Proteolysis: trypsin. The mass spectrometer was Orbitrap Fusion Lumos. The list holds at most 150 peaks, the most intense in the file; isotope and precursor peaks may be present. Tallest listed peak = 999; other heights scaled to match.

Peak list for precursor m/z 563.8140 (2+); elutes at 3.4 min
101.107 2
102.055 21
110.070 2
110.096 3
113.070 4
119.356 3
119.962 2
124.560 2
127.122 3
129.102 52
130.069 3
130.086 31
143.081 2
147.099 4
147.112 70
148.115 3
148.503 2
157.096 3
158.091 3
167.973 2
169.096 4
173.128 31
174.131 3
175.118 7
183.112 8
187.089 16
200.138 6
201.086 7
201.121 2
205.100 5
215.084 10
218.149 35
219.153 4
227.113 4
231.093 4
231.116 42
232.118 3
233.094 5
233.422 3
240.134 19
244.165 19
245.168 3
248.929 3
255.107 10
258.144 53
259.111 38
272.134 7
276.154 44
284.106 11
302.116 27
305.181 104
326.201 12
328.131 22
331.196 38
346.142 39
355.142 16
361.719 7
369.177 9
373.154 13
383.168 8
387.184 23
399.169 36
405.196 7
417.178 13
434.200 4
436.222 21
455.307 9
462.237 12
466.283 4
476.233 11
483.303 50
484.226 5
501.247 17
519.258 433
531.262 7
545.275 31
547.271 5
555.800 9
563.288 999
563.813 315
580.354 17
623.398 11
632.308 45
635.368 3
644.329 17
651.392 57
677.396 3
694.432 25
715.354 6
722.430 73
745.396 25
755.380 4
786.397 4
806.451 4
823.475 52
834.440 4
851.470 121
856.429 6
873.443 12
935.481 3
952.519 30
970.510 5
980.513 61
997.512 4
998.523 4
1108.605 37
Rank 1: RALAAPAAEEK, 99%
PTMs: none
Molecular formula: C48H83N15O16
Monoisotopic mass: 1125.6142 Da
Share of listed intensity explained: 34%
Bond coverage: 9 of 10
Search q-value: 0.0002
Residues the ladder does not order: A2-L3
Peak labels: 147.112 = y(1) +K | 276.154 = y(2) +E | 405.196 = y(3) +E | 476.233 = y(4) +A | 547.271 = y(5) +A | 644.329 = y(6) +P | 715.354 = y(7) +A | 786.397 = y(8) +A | 970.510 = y(10) +AL | 483.303 = b(5) | 580.354 = b(6) +P | 651.392 = b(7) +A | 326.201 = b(7)++ | 722.430 = b(8) +A | 361.719 = b(8)++ | 851.470 = b(9) +E | 980.513 = b(10) +E | 129.102 = y(1)-H2O | 130.086 = y(1)-NH3 | 258.144 = y(2)-H2O | 387.184 = y(3)-H2O | 834.440 = b(9)-NH3 | 455.307 = a(5) | 623.398 = a(7) | 694.432 = a(8) | 823.475 = a(9) | 952.519 = a(10) | 563.813 = precursor++ | 240.134 = int. AAP | 369.177 = int. PAAE | 101.107 = Imm-K | 102.055 = Imm-E | 148.115 = y(1) M+1